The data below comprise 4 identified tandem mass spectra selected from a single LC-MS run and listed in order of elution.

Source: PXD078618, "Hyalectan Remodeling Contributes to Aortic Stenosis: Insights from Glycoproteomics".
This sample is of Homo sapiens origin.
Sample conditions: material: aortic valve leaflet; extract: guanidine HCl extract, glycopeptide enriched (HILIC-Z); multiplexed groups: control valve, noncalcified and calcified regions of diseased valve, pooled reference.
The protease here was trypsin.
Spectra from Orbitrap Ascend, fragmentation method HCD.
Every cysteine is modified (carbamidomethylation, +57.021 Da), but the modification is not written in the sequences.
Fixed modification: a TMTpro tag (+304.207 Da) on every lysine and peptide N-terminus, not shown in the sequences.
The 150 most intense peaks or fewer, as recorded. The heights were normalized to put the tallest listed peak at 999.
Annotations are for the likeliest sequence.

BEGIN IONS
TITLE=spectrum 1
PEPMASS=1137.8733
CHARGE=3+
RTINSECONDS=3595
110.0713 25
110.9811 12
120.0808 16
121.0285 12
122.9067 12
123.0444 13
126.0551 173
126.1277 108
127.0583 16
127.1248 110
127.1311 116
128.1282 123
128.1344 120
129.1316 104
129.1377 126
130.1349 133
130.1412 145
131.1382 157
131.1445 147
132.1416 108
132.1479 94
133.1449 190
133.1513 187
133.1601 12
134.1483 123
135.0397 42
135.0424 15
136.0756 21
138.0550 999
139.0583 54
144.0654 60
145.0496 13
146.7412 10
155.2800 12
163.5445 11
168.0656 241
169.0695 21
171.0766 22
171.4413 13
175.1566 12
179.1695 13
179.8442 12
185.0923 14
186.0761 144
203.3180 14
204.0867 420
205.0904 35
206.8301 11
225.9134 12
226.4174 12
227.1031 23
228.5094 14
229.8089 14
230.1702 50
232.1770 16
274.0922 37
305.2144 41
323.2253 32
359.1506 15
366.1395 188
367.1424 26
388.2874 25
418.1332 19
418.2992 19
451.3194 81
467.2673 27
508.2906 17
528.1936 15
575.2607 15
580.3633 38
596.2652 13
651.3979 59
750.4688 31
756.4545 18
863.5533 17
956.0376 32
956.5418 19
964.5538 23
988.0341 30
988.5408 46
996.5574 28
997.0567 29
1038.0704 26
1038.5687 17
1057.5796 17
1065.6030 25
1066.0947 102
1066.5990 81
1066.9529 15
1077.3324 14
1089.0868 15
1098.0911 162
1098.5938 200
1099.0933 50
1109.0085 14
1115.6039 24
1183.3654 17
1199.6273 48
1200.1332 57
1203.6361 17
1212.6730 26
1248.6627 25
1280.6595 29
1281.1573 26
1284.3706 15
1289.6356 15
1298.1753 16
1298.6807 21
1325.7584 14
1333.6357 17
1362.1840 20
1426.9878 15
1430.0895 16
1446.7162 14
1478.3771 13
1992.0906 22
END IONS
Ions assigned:
* 451.3194 = y1 +K
* 580.3633 = y2 +E
* 651.3979 = y3 +A
* 750.4688 = y4 +V
* 863.5533 = y5 +L
* 1065.6030 = y7 +SD
* 1212.6730 = y8 +F
* 1325.7584 = y9 +L
* 138.0550 = HexNAc fragment oxonium
* 144.0654 = HexNAc fragment oxonium
* 168.0656 = HexNAc-2H2O oxonium
* 186.0761 = HexNAc-H2O oxonium
* 204.0867 = HexNAc oxonium
* 366.1395 = HexHexNAc oxonium
* 528.1936 = Hex2HexNAc oxonium
* 996.5574 = Y0^2
* 1098.0911 = Y1^2
* 1199.6273 = Y2^2
* 1280.6595 = Y3^2
* 1992.0906 = Y0
* 120.0808 = immonium F
* 305.2144 = whole tag
* 126.1277 = reporter ion
* 127.1248 = reporter ion
* 127.1311 = reporter ion
* 128.1282 = reporter ion
* 128.1344 = reporter ion
* 129.1316 = reporter ion
* 129.1377 = reporter ion
* 130.1349 = reporter ion
* 130.1412 = reporter ion
* 131.1382 = reporter ion
* 131.1445 = reporter ion
* 132.1416 = reporter ion
* 132.1479 = reporter ion
* 133.1449 = reporter ion
* 133.1513 = reporter ion
* 134.1483 = reporter ion
* 139.0583 = HexNAc fragment oxonium iso1
* 169.0695 = HexNAc-2H2O oxonium iso1
* 205.0904 = HexNAc oxonium iso1
* 367.1424 = HexHexNAc oxonium iso1
* 997.0567 = Y0^2 iso1
* 1098.5938 = Y1^2 iso1
* 1099.0933 = Y1^2 iso2
* 1200.1332 = Y2^2 iso1
* 1281.1573 = Y3^2 iso1
Candidate sequences:
#1 N[+1419.5022]M[+15.9949]TLFSDLVAEK (90%)
Chemical formula: C130[13C]14H237N19[15N]4O67S
Precursor error: +1.9 ppm
Share of listed intensity explained: 77%
Bonds covered: 8 of 11
Protein match: Collagen alpha-2(VI) chain (COL6A2, P12110)

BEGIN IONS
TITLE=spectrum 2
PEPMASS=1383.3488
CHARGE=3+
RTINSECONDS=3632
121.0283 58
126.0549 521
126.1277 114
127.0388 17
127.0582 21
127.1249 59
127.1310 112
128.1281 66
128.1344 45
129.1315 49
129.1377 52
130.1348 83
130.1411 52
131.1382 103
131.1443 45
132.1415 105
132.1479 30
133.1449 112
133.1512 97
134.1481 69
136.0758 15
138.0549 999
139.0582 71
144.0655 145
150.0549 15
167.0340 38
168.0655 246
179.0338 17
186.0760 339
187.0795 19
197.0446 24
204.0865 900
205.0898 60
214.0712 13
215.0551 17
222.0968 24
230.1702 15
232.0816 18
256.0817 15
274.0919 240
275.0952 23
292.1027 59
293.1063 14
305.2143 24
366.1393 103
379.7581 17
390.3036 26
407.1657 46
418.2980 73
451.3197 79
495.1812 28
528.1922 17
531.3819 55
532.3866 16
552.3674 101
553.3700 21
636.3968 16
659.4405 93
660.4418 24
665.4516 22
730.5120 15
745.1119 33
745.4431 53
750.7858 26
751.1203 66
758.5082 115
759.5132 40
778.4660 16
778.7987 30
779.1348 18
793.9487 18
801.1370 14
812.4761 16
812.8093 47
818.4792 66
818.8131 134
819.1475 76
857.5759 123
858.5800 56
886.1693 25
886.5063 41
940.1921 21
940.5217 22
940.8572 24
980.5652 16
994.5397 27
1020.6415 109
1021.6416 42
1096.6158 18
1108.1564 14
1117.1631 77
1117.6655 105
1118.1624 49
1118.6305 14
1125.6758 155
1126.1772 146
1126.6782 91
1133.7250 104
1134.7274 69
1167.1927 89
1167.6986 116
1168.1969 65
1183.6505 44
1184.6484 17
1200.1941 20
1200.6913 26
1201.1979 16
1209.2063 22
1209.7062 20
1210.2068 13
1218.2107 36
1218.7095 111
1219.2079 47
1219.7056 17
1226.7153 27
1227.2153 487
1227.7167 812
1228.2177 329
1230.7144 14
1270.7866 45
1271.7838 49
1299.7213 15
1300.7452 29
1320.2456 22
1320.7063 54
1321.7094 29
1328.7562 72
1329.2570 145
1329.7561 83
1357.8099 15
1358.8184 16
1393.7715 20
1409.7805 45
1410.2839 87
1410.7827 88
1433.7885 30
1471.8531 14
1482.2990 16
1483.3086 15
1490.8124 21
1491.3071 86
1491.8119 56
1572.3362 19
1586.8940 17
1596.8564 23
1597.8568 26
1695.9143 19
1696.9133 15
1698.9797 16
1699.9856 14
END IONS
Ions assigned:
* 451.3197 = y1 +K
* 552.3674 = y2 +T
* 665.4516 = y3 +I
* 980.5652 = y6 +SNN
* 1230.7144 = y8 +LH
* 1393.7715 = y9 +Y
* 418.2980 = b1 +L
* 531.3819 = b2 +L
* 659.4405 = b3 +Q
* 758.5082 = b4 +V
* 857.5759 = b5 +V
* 1020.6415 = b6 +Y
* 1133.7250 = b7 +L
* 1270.7866 = b8 +H
* 1357.8099 = b9 +S
* 1471.8531 = b10 +N
* 1698.9797 = b12 +NI
* 390.3036 = a1
* 730.5120 = a4
* 138.0549 = HexNAc fragment oxonium
* 144.0655 = HexNAc fragment oxonium
* 168.0655 = HexNAc-2H2O oxonium
* 186.0760 = HexNAc-H2O oxonium
* 204.0865 = HexNAc oxonium
* 274.0919 = NeuAc-H2O oxonium
* 292.1027 = NeuAc oxonium
* 366.1393 = HexHexNAc oxonium
* 528.1922 = Hex2HexNAc oxonium
* 750.7858 = Y0^3
* 818.4792 = Y1^3
* 886.1693 = Y2^3
* 940.1921 = Y3^3
* 1125.6758 = Y0^2
* 1227.2153 = Y1^2
* 1328.7562 = Y2^2
* 1409.7805 = Y3^2
* 1490.8124 = Y4^2
* 136.0758 = immonium Y
* 305.2143 = whole tag
* 126.1277 = reporter ion
* 127.1249 = reporter ion
* 127.1310 = reporter ion
* 128.1281 = reporter ion
* 128.1344 = reporter ion
* 129.1315 = reporter ion
* 129.1377 = reporter ion
* 130.1348 = reporter ion
* 130.1411 = reporter ion
* 131.1382 = reporter ion
* 131.1443 = reporter ion
* 132.1415 = reporter ion
* 132.1479 = reporter ion
* 133.1449 = reporter ion
* 133.1512 = reporter ion
* 134.1481 = reporter ion
* 139.0582 = HexNAc fragment oxonium iso1
* 187.0795 = HexNAc-H2O oxonium iso1
* 205.0898 = HexNAc oxonium iso1
* 275.0952 = NeuAc-H2O oxonium iso1
* 293.1063 = NeuAc oxonium iso1
* 532.3866 = b2 iso1
* 553.3700 = y2 iso1
* 660.4418 = b3 iso1
* 751.1203 = Y0^3 iso1
* 759.5132 = b4 iso1
* 818.8131 = Y1^3 iso1
* 819.1475 = Y1^3 iso2
* 858.5800 = b5 iso1
* 886.5063 = Y2^3 iso1
* 940.5217 = Y3^3 iso1
* 940.8572 = Y3^3 iso2
* 1021.6416 = b6 iso1
* 1126.1772 = Y0^2 iso1
* 1126.6782 = Y0^2 iso2
* 1134.7274 = b7 iso1
* 1227.7167 = Y1^2 iso1
* 1228.2177 = Y1^2 iso2
* 1271.7838 = b8 iso1
* 1329.2570 = Y2^2 iso1
* 1329.7561 = Y2^2 iso2
* 1358.8184 = b9 iso1
* 1410.2839 = Y3^2 iso1
* 1410.7827 = Y3^2 iso2
* 1699.9856 = b12 iso1
Candidate sequences:
#1 LLQVVYLHSNN[+1897.6821]ITK (90%)
Chemical formula: C164[13C]14H293N27[15N]4O79
Precursor error: +0.8 ppm
Share of listed intensity explained: 77%
Bonds covered: 13 of 13
Protein match: Biglycan (BGN, P21810)

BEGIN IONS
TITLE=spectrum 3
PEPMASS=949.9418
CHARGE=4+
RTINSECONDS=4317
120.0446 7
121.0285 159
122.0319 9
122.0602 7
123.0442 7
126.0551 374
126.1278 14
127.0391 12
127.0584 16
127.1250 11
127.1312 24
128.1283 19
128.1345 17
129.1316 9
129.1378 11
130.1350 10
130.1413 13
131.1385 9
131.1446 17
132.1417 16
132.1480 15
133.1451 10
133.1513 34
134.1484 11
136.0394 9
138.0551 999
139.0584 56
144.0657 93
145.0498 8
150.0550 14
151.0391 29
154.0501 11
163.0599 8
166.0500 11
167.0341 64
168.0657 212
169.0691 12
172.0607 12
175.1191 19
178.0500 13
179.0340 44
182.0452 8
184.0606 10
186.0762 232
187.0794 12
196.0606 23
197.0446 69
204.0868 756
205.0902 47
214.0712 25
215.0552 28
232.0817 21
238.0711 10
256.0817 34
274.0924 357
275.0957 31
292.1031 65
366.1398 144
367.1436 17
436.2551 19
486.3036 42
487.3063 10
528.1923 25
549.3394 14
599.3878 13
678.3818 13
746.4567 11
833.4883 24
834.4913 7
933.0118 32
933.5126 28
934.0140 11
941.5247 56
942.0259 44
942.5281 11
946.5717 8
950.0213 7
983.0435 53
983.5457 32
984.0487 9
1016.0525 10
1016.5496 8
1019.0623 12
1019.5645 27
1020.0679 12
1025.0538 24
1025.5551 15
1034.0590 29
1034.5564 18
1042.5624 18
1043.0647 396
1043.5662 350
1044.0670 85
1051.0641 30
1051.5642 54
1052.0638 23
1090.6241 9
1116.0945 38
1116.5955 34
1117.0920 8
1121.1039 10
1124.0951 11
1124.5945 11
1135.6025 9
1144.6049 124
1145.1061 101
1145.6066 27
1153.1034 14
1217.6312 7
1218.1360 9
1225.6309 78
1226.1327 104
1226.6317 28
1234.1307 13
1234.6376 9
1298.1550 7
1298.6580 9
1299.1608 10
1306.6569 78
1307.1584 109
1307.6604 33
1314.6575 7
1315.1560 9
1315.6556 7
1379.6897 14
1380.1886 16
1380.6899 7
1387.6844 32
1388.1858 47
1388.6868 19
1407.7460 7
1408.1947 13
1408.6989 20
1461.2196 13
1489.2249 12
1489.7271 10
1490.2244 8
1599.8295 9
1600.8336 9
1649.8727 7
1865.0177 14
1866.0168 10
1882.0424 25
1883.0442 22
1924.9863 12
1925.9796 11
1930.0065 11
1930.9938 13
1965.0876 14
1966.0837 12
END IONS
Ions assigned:
* 175.1191 = y1 +R
* 486.3036 = y4 +PTL
* 599.3878 = y5 +L
* 746.4567 = y6 +F
* 833.4883 = y7 +S
* 436.2551 = b1 +M
* 549.3394 = b2 +I
* 678.3818 = b3 +E
* 138.0551 = HexNAc fragment oxonium
* 144.0657 = HexNAc fragment oxonium
* 168.0657 = HexNAc-2H2O oxonium
* 186.0762 = HexNAc-H2O oxonium
* 204.0868 = HexNAc oxonium
* 366.1398 = HexHexNAc oxonium
* 528.1923 = Hex2HexNAc oxonium
* 941.5247 = Y0^2
* 1043.0647 = Y1^2
* 1116.0945 = Y1+Fuc^2
* 1144.6049 = Y2^2
* 1225.6309 = Y3^2
* 1306.6569 = Y4^2
* 1387.6844 = Y5^2
* 1882.0424 = Y0
* 126.1278 = reporter ion
* 127.1250 = reporter ion
* 127.1312 = reporter ion
* 128.1283 = reporter ion
* 128.1345 = reporter ion
* 129.1316 = reporter ion
* 129.1378 = reporter ion
* 130.1350 = reporter ion
* 130.1413 = reporter ion
* 131.1385 = reporter ion
* 131.1446 = reporter ion
* 132.1417 = reporter ion
* 132.1480 = reporter ion
* 133.1451 = reporter ion
* 133.1513 = reporter ion
* 134.1484 = reporter ion
* 139.0584 = HexNAc fragment oxonium iso1
* 169.0691 = HexNAc-2H2O oxonium iso1
* 187.0794 = HexNAc-H2O oxonium iso1
* 205.0902 = HexNAc oxonium iso1
* 367.1436 = HexHexNAc oxonium iso1
* 487.3063 = y4 iso1
* 834.4913 = y7 iso1
* 942.0259 = Y0^2 iso1
* 942.5281 = Y0^2 iso2
* 1043.5662 = Y1^2 iso1
* 1044.0670 = Y1^2 iso2
* 1116.5955 = Y1+Fuc^2 iso1
* 1117.0920 = Y1+Fuc^2 iso2
* 1145.1061 = Y2^2 iso1
* 1145.6066 = Y2^2 iso2
* 1226.1327 = Y3^2 iso1
* 1226.6317 = Y3^2 iso2
* 1307.1584 = Y4^2 iso1
* 1307.6604 = Y4^2 iso2
* 1388.1858 = Y5^2 iso1
* 1388.6868 = Y5^2 iso2
* 1883.0442 = Y0 iso1
Candidate sequences:
#1 MIENGSLSFLPTLR with an N-glycan of about 1915 Da, composition not settled (90%)

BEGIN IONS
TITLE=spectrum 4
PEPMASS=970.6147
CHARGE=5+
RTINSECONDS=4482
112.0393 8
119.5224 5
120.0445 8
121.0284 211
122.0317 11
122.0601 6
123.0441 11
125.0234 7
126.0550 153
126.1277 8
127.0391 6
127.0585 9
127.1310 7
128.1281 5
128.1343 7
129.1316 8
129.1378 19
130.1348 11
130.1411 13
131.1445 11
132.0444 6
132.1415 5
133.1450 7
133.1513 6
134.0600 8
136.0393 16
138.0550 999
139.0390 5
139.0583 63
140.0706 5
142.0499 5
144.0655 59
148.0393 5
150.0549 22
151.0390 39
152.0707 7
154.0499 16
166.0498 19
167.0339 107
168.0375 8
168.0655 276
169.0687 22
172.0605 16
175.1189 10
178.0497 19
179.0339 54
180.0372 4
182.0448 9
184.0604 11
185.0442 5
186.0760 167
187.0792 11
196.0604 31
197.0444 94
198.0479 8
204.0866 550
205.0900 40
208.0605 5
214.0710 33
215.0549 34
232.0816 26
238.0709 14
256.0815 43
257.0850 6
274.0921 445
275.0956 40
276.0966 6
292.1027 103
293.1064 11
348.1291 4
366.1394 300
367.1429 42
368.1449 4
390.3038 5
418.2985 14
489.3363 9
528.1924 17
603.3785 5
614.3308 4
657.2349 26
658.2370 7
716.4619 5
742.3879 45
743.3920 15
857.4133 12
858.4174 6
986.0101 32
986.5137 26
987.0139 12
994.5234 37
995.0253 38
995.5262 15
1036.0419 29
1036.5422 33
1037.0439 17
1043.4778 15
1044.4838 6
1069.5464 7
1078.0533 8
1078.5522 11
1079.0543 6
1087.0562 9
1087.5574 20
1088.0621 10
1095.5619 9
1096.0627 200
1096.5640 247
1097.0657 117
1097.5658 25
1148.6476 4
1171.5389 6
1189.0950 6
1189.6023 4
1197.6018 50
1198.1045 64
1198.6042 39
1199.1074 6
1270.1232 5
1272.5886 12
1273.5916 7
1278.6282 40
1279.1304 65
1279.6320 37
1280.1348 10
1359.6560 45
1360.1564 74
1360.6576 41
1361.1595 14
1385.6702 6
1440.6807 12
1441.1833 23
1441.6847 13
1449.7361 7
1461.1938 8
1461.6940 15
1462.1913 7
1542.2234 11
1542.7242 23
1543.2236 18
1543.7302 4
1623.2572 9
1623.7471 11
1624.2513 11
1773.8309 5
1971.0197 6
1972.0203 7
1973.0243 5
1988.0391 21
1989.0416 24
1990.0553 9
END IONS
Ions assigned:
* 742.3879 = y5
* 857.4133 = y6 +D
* 1043.4778 = y8 +GE
* 1272.5886 = y10 +TQ
* 418.2985 = b1 +L
* 138.0550 = HexNAc fragment oxonium
* 144.0655 = HexNAc fragment oxonium
* 168.0655 = HexNAc-2H2O oxonium
* 186.0760 = HexNAc-H2O oxonium
* 204.0866 = HexNAc oxonium
* 274.0921 = NeuAc-H2O oxonium
* 292.1027 = NeuAc oxonium
* 366.1394 = HexHexNAc oxonium
* 528.1924 = Hex2HexNAc oxonium
* 657.2349 = HexHexNAcNeuAc oxonium
* 994.5234 = Y0^2
* 1096.0627 = Y1^2
* 1197.6018 = Y2^2
* 1278.6282 = Y3^2
* 1359.6560 = Y4^2
* 1440.6807 = Y5^2
* 1988.0391 = Y0
* 126.1277 = reporter ion
* 127.1310 = reporter ion
* 128.1281 = reporter ion
* 128.1343 = reporter ion
* 129.1316 = reporter ion
* 129.1378 = reporter ion
* 130.1348 = reporter ion
* 130.1411 = reporter ion
* 131.1445 = reporter ion
* 132.1415 = reporter ion
* 133.1450 = reporter ion
* 133.1513 = reporter ion
* 139.0583 = HexNAc fragment oxonium iso1
* 169.0687 = HexNAc-2H2O oxonium iso1
* 187.0792 = HexNAc-H2O oxonium iso1
* 205.0900 = HexNAc oxonium iso1
* 275.0956 = NeuAc-H2O oxonium iso1
* 276.0966 = NeuAc-H2O oxonium iso2
* 293.1064 = NeuAc oxonium iso1
* 367.1429 = HexHexNAc oxonium iso1
* 368.1449 = HexHexNAc oxonium iso2
* 658.2370 = HexHexNAcNeuAc oxonium iso1
* 743.3920 = y5 iso1
* 858.4174 = y6 iso1
* 995.0253 = Y0^2 iso1
* 995.5262 = Y0^2 iso2
* 1044.4838 = y8 iso1
* 1096.5640 = Y1^2 iso1
* 1097.0657 = Y1^2 iso2
* 1097.5658 = Y1^2 iso3
* 1198.1045 = Y2^2 iso1
* 1198.6042 = Y2^2 iso2
* 1199.1074 = Y2^2 iso3
* 1273.5916 = y10 iso1
* 1279.1304 = Y3^2 iso1
* 1279.6320 = Y3^2 iso2
* 1280.1348 = Y3^2 iso3
* 1360.1564 = Y4^2 iso1
* 1360.6576 = Y4^2 iso2
* 1361.1595 = Y4^2 iso3
* 1441.1833 = Y5^2 iso1
* 1441.6847 = Y5^2 iso2
* 1989.0416 = Y0 iso1
* 1990.0553 = Y0 iso2
Candidate sequences:
#1 LAN[+2861.0001]LTQGEDQYYLR (90%)
Chemical formula: C191[13C]7H315N29[15N]2O107
Precursor error: +0.7 ppm
Share of listed intensity explained: 75%
Bonds covered: 5 of 13
Protein match: Clusterin (CLU, P10909)